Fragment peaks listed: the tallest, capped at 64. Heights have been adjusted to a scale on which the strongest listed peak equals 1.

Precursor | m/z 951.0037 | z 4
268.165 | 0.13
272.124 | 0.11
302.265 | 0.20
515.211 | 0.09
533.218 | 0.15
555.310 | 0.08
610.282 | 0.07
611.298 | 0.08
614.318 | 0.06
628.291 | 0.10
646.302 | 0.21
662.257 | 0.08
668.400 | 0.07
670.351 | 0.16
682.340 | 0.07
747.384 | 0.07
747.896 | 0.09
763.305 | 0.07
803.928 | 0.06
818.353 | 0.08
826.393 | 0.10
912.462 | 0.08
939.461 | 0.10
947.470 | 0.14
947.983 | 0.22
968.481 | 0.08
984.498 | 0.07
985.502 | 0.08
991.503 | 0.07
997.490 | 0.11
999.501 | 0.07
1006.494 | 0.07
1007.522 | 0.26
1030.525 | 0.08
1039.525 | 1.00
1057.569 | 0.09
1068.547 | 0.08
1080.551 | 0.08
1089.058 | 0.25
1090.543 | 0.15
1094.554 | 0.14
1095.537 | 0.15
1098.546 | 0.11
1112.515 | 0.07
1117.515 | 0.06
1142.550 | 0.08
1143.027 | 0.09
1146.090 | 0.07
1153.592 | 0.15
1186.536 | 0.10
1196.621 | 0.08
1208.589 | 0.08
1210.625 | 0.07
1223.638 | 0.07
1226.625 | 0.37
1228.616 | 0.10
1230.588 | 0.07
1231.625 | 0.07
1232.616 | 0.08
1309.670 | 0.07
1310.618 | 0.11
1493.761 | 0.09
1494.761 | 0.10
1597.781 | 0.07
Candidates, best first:
1. VGDLGLLEDSVQIATIVPSPTVEASSKPIYM[Oxidation]QTTPK (prob. 90%)
PTMs: oxidation on M31
Bond coverage: 14 of 35
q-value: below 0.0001
Source protein: Peptidase S1 and S6, chymotrypsin/Hap (Esi_0158_0056, D8LG95)
Neutral mass: 3799.986 Da
Fragment annotation:
b3: 272.124
b6: 555.310
internal PSPTVE: 611.298
b7: 668.400
b9: 912.462
y17^2+: 947.470
y8: 997.490
b10: 999.501
y19-CH4SO^2+: 1007.522
y19-H2O^2+: 1030.525
y19^2+: 1039.525
b11-H2O: 1080.551
y20^2+: 1089.058
y9: 1094.554
b11: 1098.546
b12: 1226.625
y23^2+: 1231.625
y11: 1309.670
b15-H2O: 1493.761
b15-NH3: 1494.761

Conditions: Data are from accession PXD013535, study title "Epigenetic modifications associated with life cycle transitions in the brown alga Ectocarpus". The sample analysed here came from Ectocarpus siliculosus. Sample details: strain: Ec32; material: histones from isolated nuclei; extract: acid-extracted histones, SDS-PAGE gel band, protease digest. Peptides were produced with trypsin as the protease. Tandem mass spectra were obtained on Q Exactive HF-X by means of HCD fragmentation.